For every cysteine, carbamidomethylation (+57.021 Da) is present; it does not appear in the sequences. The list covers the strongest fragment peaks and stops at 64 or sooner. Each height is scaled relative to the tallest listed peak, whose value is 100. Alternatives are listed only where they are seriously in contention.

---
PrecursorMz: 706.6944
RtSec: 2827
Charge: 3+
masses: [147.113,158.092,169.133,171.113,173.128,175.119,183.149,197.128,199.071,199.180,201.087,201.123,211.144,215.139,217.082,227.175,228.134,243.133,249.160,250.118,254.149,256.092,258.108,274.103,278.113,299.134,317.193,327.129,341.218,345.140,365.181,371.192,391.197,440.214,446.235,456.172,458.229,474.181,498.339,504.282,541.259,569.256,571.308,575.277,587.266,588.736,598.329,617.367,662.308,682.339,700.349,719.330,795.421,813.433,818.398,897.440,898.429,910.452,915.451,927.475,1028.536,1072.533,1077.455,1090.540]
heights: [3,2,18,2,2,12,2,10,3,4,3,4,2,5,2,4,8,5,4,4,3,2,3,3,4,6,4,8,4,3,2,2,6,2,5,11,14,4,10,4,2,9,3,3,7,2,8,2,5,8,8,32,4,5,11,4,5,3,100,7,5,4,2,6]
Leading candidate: ESGAEILLNYLPVGSEEAAR
Est. probability: 0.99
Theoretical neutral mass: 2117.0641 Da | Explained intensity: 88% | Bonds covered: 17 of 19 | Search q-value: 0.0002
Identified fragments: 175.12 y1 | 317.19 y3 | 446.24 y4 | 575.28 y5 | 662.31 y6 | 719.33 y7 | 818.40 y8 | 915.45 y9 | 458.23 y9++ | 1028.54 y10 | 217.08 b2 | 274.10 b3 | 345.14 b4 | 474.18 b5 | 587.27 b6 | 700.35 b7 | 813.43 b8 | 927.48 b9 | 1090.54 b10 | 158.09 y1-NH3 | 897.44 y9-H2O | 898.43 y9-NH3 | 199.07 b2-H2O | 256.09 b3-H2O | 327.13 b4-H2O | 456.17 b5-H2O | 569.26 b6-H2O | 682.34 b7-H2O | 795.42 b8-H2O | 910.45 b9-NH3 | 1072.53 b10-H2O | 169.13 internal-PV-CO | 183.15 internal-LP-CO | 197.13 internal-PV | 199.18 internal-IL-CO | 201.09 internal-AE | 211.14 internal-LP | 215.14 internal-EI-CO | 227.18 internal-IL | 228.13 internal-LN | 243.13 internal-EI | 250.12 internal-NY-CO | 254.15 internal-PVG | 258.11 internal-GAE | 278.11 internal-NY | 341.22 internal-LLN | 371.19 internal-GAEI | 391.20 internal-LNY | 504.28 internal-LLNY

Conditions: Conditions of this sample: organism: SEM1b microbial consortium (Ruminiclostridium thermocellum, Coprothermobacter proteolyticus, Methanothermobacter thermautotrophicus and others); material: cells from culture; medium: spruce cellulose medium; time: 18 h. Proteins were subjected to digestion with trypsin. These are HCD spectra acquired on Q Exactive.